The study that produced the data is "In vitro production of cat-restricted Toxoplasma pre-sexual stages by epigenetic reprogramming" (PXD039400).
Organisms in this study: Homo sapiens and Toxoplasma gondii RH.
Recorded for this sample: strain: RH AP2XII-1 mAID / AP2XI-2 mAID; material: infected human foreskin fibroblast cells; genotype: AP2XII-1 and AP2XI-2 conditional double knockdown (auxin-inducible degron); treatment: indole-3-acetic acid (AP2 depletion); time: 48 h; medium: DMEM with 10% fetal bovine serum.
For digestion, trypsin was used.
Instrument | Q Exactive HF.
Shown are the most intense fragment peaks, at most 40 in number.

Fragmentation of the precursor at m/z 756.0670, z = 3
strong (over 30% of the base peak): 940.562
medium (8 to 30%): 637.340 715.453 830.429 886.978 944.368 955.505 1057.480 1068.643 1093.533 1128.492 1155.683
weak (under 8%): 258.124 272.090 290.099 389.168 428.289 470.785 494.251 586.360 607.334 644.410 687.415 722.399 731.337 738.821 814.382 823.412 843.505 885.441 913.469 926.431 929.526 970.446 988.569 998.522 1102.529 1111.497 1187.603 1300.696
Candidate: AWVHLTDC[+57.0215]QSKPQAATLALR - 99%
Modifications: carbamidomethylation on C8
Molecular formula: C99H160N30O29S
Theoretical neutral mass: 2265.1688 Da
Bonds covered: 11 of 19
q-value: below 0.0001
Observed mass: 2265.179 Da
Order not shown by the fragments: A1-W2, T6-D7, C8-Q9, A15-R20
Peak labels: 258.12 (b2); 470.79 (y9++); 494.25 (b4); 607.33 (b5); 637.34 (y17+++); 644.41 (y6); 715.45 (y7); 722.40 (y13++); 823.41 (b7); 830.43 (y15++); 843.51 (y8); 886.98 (y16++); 940.56 (y9); 955.51 (y17++); 1068.64 (y10); 1111.50 (b9); 1155.68 (y11)